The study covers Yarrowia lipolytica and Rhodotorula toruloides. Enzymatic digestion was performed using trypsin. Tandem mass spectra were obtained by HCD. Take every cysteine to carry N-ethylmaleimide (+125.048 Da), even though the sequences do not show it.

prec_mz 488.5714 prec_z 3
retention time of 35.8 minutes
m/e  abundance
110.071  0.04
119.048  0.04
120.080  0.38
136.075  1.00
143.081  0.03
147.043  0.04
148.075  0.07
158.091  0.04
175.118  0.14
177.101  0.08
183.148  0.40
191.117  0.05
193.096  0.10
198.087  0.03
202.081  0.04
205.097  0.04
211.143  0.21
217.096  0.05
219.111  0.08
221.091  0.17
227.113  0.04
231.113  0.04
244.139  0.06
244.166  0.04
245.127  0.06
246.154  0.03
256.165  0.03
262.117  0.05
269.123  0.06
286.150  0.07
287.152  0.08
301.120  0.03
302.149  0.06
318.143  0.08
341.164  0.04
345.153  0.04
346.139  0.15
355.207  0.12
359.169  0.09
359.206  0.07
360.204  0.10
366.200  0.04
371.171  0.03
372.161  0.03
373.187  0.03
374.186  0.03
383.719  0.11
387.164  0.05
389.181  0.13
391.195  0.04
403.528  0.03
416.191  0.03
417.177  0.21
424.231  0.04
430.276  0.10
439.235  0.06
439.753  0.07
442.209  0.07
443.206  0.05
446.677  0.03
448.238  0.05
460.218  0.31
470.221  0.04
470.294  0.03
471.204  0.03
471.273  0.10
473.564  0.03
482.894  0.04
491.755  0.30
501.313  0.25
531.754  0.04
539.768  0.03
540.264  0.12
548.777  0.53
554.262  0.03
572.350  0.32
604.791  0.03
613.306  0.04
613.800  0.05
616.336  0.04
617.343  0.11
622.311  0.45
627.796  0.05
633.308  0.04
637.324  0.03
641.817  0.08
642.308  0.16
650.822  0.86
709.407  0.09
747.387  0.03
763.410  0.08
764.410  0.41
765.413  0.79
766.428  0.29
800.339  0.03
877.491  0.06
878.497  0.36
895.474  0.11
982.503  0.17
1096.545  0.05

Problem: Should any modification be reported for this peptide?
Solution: No, there is none to report.

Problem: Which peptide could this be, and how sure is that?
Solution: {"YGFNSEGHAAALAR": 0.99}

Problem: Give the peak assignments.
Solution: 110.07: imm. H, 120.08: imm. F, 136.08: imm. Y, 143.08: int(AA), 158.09: y1-NH3, 175.12: y1, 177.10: int(GF-CO), 193.10: a2, 202.08: int(NS), 205.10: int(GF), 221.09: b2, 246.15: y2, 256.17: int(AAL), 262.12: int(FN), 355.21: y7++, 383.72: y8++, 430.28: y4, 439.24: y9-H2O++, 446.68: b8++, 448.24: y9++, 482.89: precursor-NH3+++, 491.76: y10++, 501.31: y5, 539.77: y11-H2O++, 540.26: y11-NH3++, 548.78: y11++, 572.35: y6, 613.31: y12-H2O++, 613.80: y12-NH3++, 622.31: y12++, 641.82: y13-H2O++, 642.31: y13-NH3++, 650.82: y13++, 709.41: y7, 766.43: y8, 895.47: y9, 982.50: y10, 1096.55: y11

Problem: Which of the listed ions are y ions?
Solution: y1, y2, y4, y5, y6, y7, y8, y9, y10, y11, y12 and y13.

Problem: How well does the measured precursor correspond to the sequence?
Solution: With a calculated m/z of 488.5724, the error comes to -2.0 ppm.